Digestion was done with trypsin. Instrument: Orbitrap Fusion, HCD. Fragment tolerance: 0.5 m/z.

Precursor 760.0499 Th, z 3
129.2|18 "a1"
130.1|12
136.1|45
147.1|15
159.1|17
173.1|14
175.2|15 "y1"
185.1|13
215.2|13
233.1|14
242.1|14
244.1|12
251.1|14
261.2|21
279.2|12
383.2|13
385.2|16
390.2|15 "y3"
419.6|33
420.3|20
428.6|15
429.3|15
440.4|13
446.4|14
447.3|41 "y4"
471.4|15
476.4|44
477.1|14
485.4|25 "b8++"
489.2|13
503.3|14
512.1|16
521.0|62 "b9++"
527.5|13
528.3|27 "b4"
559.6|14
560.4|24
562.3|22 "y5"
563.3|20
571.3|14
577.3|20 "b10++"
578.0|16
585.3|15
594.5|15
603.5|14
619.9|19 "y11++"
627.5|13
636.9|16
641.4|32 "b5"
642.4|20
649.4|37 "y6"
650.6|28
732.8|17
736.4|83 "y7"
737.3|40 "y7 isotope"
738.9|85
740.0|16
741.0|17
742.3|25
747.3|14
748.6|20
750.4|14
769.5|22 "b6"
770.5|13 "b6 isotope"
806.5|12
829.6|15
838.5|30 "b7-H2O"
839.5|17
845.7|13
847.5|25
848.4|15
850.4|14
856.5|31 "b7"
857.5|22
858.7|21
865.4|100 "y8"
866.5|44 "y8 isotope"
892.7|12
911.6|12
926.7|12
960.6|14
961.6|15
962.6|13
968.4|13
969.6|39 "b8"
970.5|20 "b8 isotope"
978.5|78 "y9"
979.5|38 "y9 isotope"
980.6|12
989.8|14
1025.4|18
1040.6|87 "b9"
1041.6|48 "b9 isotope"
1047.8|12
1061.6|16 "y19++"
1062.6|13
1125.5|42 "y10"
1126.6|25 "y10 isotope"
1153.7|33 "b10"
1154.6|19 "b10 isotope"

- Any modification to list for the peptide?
  Yes. Modification list: oxidation on M11.

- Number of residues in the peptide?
  Peptide length = 20 residues.

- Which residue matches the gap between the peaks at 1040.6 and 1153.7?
  Gap: 113.1 | Match: leucine or isoleucine (L/I) | Residue mass: 113.1

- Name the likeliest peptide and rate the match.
  REEILQSLALM(+15.99)LESSDGSQR
Probability correct: 0.99

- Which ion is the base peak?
  The peak at m/z 865.4 is the ion y8, which here means the last 8 residues (ESSDGSQR), charge 1+.

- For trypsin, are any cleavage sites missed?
  The missed-cleavage count is 1, with no cut after R1.

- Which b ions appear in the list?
  b4, b5, b6, b7, b8, b9 and b10.

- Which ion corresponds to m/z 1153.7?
  The peak at m/z 1153.7 is b10: the first 10 residues (REEILQSLAL), charge 1+.